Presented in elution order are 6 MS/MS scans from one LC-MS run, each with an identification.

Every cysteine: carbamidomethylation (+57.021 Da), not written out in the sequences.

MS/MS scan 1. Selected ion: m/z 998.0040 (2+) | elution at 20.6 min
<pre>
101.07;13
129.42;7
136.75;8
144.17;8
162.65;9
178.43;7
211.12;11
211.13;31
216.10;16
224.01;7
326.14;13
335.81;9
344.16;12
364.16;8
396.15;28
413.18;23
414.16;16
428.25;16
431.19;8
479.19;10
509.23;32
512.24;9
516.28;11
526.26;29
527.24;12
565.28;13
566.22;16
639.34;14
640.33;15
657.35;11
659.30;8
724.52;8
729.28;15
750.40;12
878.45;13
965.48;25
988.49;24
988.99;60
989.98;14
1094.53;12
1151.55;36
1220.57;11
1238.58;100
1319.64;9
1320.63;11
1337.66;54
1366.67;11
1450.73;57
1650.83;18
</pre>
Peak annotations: 565.28 is y5, 750.40 is y7, 878.45 is y9, 965.48 is y10, 1094.53 is y11, 1151.55 is y12, 1238.58 is y13, 1337.66 is y14, 1450.73 is y15, 1650.83 is y17, 216.10 is b2, 344.16 is b3, 431.19 is b4, 657.35 is b6, 1220.57 is y13-H2O, 1319.64 is y14-H2O, 1320.63 is y14-NH3, 326.14 is b3-H2O, 413.18 is b4-H2O, 414.16 is b4-NH3, 526.26 is b5-H2O, 527.24 is b5-NH3, 639.34 is b6-H2O, 640.33 is b6-NH3, 101.07 is a1, 988.49 is precursor-H2O^2, 988.99 is precursor-NH3^2
First choice: QSQSIIVSGESGAGKTESTK isolated at M+1, almost certain
Modifications: none
Backbone bonds with an ion: 12 of 19
Residues the ladder does not order: Q1-S2, G12-A13, G14-K15, T16-K20

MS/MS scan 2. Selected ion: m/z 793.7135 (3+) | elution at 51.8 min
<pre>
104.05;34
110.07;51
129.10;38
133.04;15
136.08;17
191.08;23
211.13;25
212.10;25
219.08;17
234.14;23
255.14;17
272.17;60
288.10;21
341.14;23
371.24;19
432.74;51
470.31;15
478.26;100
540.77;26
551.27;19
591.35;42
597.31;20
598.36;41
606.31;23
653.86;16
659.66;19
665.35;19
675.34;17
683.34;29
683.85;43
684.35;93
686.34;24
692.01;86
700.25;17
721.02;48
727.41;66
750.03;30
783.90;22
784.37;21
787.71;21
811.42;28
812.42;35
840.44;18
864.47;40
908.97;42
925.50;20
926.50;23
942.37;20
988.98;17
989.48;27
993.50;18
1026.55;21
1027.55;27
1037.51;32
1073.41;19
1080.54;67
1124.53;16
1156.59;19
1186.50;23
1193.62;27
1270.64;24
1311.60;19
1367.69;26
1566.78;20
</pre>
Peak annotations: 272.17 is y2, 371.24 is y3, 470.31 is y4, 598.36 is y5, 727.41 is y6, 864.47 is y7, 432.74 is y7^2, 993.50 is y8, 1080.54 is y9, 540.77 is y9^2, 1193.62 is y10, 597.31 is y10^2, 653.86 is y11^2, 1566.78 is y13, 783.90 is y13^2, 840.44 is y14^2, 908.97 is y15^2, 988.98 is y16^2, 1037.51 is y17^2, 692.01 is y17^3, 721.02 is y18^3, 1124.53 is y19^2, 750.03 is y19^3, 219.08 is b2, 700.25 is b6, 942.37 is b8, 1073.41 is b9, 1186.50 is b10, 255.14 is y2-NH3, 288.10 is b3-H2O, 191.08 is a2, 787.71 is precursor-H2O^3, 104.05 is imm M, 110.07 is imm H, 133.04 is imm C(cam), 989.48 is y16^2 isotope
First choice: MSSPCHIEMILSEHEQVVPR, almost certain
Modifications: only the fixed ones
Backbone bonds with an ion: 18 of 19
Residues the ladder does not order: P19-R20

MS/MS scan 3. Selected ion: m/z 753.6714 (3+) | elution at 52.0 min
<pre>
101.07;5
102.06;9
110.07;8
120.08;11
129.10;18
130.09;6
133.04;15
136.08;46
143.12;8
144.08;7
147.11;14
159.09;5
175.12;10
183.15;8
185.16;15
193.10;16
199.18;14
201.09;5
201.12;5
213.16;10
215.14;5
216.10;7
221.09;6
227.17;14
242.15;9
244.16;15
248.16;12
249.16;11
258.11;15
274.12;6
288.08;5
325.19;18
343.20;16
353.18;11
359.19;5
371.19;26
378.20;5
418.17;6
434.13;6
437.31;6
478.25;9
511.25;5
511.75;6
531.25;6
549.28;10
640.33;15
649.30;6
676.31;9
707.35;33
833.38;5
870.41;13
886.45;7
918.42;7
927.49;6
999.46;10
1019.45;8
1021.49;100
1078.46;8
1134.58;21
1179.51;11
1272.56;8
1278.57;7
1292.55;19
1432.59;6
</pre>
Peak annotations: 147.11 is y1, 248.16 is y2, 478.25 is y4, 549.28 is y5, 707.35 is y7, 870.41 is y8, 999.46 is y9, 1272.56 is y12, 1432.59 is y13, 221.09 is b2, 129.10 is y1-H2O, 130.09 is y1-NH3, 359.19 is y3-H2O, 418.17 is b4-H2O, 531.25 is b5-H2O, 193.10 is a2, 378.20 is internal TLY, 434.13 is internal CGTD, 102.06 is imm E, 133.04 is imm C(cam), 136.08 is imm Y
First choice: GYNTLYICGTDEYGTATETK isolated at M+2, almost certain
Modifications: only the fixed ones
Backbone bonds with an ion: 10 of 19
Residues the ladder does not order: G1-Y2, N3-I7, G9-D11, G14-T15, T17-E18

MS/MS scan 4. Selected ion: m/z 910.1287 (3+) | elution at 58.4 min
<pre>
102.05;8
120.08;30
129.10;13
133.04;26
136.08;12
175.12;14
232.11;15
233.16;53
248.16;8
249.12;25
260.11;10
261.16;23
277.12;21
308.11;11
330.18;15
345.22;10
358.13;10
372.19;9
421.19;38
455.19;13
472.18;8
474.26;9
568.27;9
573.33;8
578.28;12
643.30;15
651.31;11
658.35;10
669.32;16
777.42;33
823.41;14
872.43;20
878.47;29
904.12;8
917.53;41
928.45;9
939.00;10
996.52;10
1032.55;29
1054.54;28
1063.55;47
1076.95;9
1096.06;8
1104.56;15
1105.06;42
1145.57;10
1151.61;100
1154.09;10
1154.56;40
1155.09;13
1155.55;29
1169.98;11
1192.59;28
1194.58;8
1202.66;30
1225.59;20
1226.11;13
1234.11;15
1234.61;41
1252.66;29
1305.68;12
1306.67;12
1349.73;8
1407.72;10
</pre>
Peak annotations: 175.12 is y1, 345.22 is y3, 474.26 is y4, 573.33 is y5, 777.42 is y7, 878.47 is y8, 1063.55 is y10, 1192.59 is y11, 1305.68 is y12, 939.00 is y17^2, 996.52 is y18^2, 1104.56 is y20^2, 1154.09 is y21^2, 1234.11 is y22^2, 261.16 is b2, 421.19 is b3, 1145.57 is y21-NH3^2, 1225.59 is y22-NH3^2, 233.16 is a2, 904.12 is precursor-NH3^3, 102.05 is imm E, 120.08 is imm F, 133.04 is imm C(cam), 1105.06 is y20^2 isotope, 1234.61 is y22^2 isotope, 1306.67 is y12 isotope
First choice: IFCVTDDKVDKTLEGQTGFVEVAR isolated at M+1, almost certain
Modifications: only the fixed ones
Backbone bonds with an ion: 14 of 23
Residues the ladder does not order: I1-F2, T5-D6, K8-T12, G15-Q16, G18-F19, V22-A23

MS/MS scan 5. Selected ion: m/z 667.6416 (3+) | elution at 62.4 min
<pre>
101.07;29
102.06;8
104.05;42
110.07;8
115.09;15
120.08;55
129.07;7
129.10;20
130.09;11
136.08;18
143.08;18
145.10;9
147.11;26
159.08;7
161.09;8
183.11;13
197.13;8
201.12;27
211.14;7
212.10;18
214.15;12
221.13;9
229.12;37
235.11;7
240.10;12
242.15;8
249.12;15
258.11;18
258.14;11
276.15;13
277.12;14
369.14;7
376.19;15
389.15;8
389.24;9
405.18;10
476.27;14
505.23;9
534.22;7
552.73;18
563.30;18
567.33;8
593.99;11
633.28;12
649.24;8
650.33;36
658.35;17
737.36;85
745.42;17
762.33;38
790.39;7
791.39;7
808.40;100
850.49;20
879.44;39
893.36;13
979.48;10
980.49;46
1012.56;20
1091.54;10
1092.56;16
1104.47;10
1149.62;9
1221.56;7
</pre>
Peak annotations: 147.11 is y1, 276.15 is y2, 389.24 is y3, 476.27 is y4, 563.30 is y5, 650.33 is y6, 737.36 is y7, 808.40 is y8, 879.44 is y9, 980.49 is y10, 229.12 is b2, 376.19 is b3, 505.23 is b4, 633.28 is b5, 762.33 is b6, 893.36 is b7, 129.10 is y1-H2O, 130.09 is y1-NH3, 258.14 is y2-H2O, 790.39 is y8-H2O, 1221.56 is y12-H2O, 1104.47 is b9-H2O, 201.12 is a2, 115.09 is internal AA-CO, 143.08 is internal AA, 159.08 is internal AS, 240.10 is internal EQ-H2O, 249.12 is internal FE-CO, 258.11 is internal EQ, 277.12 is internal FE, 389.15 is internal QEM, 405.18 is internal FEQ, 534.22 is internal FEQE, 101.07 is imm Q, 102.06 is imm E, 104.05 is imm M, 120.08 is imm F, 791.39 is y8-H2O isotope
First choice: LDFEQEMQTAASSSSLEK, almost certain
Modifications: none
Backbone bonds with an ion: 16 of 17
Residues the ladder does not order: L1-D2

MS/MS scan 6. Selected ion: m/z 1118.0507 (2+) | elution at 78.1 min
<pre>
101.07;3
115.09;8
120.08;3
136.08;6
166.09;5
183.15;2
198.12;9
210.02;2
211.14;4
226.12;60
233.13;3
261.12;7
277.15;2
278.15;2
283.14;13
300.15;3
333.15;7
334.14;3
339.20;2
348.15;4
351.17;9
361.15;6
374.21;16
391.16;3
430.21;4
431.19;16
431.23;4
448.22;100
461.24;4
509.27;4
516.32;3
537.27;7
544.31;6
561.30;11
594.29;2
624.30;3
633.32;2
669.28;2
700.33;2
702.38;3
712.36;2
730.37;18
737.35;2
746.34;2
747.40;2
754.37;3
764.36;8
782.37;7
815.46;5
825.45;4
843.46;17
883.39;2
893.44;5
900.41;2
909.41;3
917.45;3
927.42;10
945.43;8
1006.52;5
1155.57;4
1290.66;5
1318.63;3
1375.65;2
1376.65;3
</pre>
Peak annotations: 166.09 is y1, 351.17 is y3, 448.22 is y4, 561.30 is y5, 1290.66 is y12, 669.28 is b6, 782.37 is b7, 945.43 is b8, 1155.57 is b10, 1318.63 is b11, 1375.65 is b12, 333.15 is y3-H2O, 334.14 is y3-NH3, 430.21 is y4-H2O, 431.19 is y4-NH3, 391.16 is b4-H2O, 764.36 is b7-H2O, 927.42 is b8-H2O, 754.37 is a7, 183.15 is internal PL-CO, 198.12 is internal PQ-CO, 211.14 is internal PL, 226.12 is internal PQ, 233.13 is internal PY-CO, 261.12 is internal PY, 277.15 is internal YL, 283.14 is internal PQG, 300.15 is internal LGE, 339.20 is internal LPQ, 348.15 is internal SPY, 374.21 is internal PYL, 431.23 is internal PLYG, 461.24 is internal SPYL, 537.27 is internal PYLY, 544.31 is internal PLYGL, 747.40 is internal PYLYPL, 101.07 is imm Q, 120.08 is imm F, 136.08 is imm Y, 1376.65 is b12 isotope
First choice: YGTSPYLYPLYGLGELPQGF, almost certain
Modifications: none
Backbone bonds with an ion: 10 of 19
Residues the ladder does not order: Y1-Y6, P9-L10, L13-E15, Q18-G19

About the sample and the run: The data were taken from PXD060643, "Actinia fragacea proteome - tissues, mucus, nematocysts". Species sampled: Actinia fragacea. The proteins underwent trypsin digestion. Instrument | Q Exactive HF.